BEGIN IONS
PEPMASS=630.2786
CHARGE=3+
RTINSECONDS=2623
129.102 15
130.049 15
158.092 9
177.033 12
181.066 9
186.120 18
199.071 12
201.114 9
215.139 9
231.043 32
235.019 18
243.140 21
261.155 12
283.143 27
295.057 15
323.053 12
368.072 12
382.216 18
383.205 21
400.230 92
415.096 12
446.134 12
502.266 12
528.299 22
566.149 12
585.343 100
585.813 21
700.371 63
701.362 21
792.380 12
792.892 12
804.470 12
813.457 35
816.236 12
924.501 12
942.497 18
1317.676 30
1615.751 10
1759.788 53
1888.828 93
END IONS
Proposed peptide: C[+305.0682]YFDIEIDGKPAGR (confidence 0.85)
Chemical formula: C80H121N21O28S2
Cleavages seen: 8 of 13
Observed mass: 1887.814 Da
Order not fixed by the main ion series: C1-Y2, G9-K10, P11-R14
Peak annotations:
y4: 400.230
y6: 585.343
y7: 700.371
y8: 813.457
y9: 942.497
y10++: 528.299
y11++: 585.813
y12: 1317.676
y1-NH3: 158.092
y4-NH3: 383.205
y9-H2O: 924.501
b4-H2O: 816.236
parent: 1888.828

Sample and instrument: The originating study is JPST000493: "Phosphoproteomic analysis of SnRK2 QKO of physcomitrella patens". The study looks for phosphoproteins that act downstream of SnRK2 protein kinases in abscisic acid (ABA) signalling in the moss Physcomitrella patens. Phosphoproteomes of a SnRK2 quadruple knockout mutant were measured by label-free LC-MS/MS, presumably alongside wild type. Sample details: organism: Physcomitrella patens. Digestion of the proteins employed trypsin. Note that the instrument was TripleTOF 5600.